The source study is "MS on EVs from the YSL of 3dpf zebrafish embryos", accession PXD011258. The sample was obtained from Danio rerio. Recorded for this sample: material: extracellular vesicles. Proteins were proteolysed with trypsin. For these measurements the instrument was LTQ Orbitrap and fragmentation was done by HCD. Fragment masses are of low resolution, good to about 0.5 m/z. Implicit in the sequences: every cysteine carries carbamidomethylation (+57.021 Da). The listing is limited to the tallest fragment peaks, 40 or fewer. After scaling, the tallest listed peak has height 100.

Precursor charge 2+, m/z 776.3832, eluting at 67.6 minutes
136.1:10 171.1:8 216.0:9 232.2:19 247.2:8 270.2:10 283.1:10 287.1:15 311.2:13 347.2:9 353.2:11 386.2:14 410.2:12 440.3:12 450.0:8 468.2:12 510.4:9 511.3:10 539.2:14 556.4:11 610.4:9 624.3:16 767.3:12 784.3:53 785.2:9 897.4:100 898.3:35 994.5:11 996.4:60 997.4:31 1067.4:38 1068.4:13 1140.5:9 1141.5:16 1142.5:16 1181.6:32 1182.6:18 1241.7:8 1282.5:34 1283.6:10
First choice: LGVTNAVICNYDGR (confidence 0.99)
Mods: only the fixed ones
Chemical formula: C65H106N20O22S
Share of listed intensity explained: 78%
Bonds covered: 11 of 13
Species: Danio rerio
Precursor neutral mass: 1550.752 Da
Residues whose order the peaks leave open: L1-G2, G13-R14
Peaks accounted for: 136.1 imm Y; 171.1 b2; 232.2 y2; 270.2 b3; 347.2 y3; 353.2 b4-H2O; 440.3 y7-H2O^2; 468.2 b5-NH3; 510.4 y4; 539.2 b6-NH3; 556.4 b6; 624.3 y5; 767.3 prec-H2O^2; 784.3 y6; 785.2 y6 isotope; 897.4 y7; 898.3 y7 isotope; 996.4 y8; 997.4 y8 isotope; 1067.4 y9; 1068.4 y9 isotope; 1181.6 y10; 1182.6 y10 isotope; 1282.5 y11; 1283.6 y11 isotope